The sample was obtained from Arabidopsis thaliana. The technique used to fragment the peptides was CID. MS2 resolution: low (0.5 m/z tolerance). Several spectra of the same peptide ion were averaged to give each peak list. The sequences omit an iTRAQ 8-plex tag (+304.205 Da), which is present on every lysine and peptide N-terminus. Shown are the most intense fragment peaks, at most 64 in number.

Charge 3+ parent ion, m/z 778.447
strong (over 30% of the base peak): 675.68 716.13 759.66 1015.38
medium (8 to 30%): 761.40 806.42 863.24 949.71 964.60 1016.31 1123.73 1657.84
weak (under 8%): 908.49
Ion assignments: 806.42 -> a2, 949.71 -> b3, 1657.84 -> b9
Plausible peptides:
- KPDFDAFIDPQK (0.60)